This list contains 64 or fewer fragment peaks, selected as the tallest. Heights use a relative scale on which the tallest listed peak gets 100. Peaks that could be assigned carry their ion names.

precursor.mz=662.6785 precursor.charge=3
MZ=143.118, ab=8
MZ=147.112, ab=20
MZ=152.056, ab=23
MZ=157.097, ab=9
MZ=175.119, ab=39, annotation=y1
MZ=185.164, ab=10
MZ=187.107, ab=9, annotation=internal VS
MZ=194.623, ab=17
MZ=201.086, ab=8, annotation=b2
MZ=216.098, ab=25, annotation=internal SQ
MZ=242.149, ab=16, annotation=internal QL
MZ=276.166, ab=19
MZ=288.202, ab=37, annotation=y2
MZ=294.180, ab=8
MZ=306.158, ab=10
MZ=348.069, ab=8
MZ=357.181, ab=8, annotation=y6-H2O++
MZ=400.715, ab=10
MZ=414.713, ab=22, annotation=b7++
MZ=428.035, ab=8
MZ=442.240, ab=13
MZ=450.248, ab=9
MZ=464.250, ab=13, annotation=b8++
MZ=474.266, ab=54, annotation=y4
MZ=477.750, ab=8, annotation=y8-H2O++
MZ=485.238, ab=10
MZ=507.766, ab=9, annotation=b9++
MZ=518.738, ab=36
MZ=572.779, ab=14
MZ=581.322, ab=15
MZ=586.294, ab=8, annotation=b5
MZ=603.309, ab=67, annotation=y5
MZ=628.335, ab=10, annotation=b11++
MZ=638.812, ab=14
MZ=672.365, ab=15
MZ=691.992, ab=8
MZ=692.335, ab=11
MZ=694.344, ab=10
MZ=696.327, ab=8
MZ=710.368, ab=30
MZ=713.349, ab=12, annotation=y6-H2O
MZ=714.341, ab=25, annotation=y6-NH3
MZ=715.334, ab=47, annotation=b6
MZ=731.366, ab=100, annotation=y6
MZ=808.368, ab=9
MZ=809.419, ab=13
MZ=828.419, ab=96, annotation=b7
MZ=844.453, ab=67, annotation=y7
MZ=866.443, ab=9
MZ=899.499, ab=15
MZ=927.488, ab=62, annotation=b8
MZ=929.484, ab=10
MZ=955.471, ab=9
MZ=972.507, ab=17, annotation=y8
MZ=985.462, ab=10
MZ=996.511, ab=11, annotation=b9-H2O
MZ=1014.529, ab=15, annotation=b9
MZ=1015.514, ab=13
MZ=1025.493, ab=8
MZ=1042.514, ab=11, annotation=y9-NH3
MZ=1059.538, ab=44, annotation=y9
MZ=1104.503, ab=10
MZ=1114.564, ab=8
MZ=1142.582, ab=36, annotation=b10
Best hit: AEQRTELVSQLQEGEIR (prob. 0.99)
Modifications: none
Chemical formula: C82H140N26O31
Calculated monoisotopic mass: 1985.0178 Da
Mass error: -2.1 ppm
Intensity explained: 66%
Cleavages seen: 12 of 16
Organism: Caulobacter vibrioides
Neutral mass: 1985.014 Da

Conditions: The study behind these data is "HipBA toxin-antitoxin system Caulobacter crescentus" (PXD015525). Species: Caulobacter vibrioides NA1000. Cells lysed by pressure disruption, TCA/acetone protein precipitation, Lys-C/trypsin digestion, SCX fractionation, Fe-IMAC phosphopeptide enrichment; nano-LC C18 reversed phase, Q Exactive data-dependent MS/MS, positive mode. The sample: strain: NA1000; material: cells; genotype: wild type; time: exponential phase; medium: PYE; extract: SCX fraction, IMAC phosphopeptide enrichment. Protein digestion was performed with trypsin. The instrument in this experiment was Q Exactive; ions were fragmented by HCD.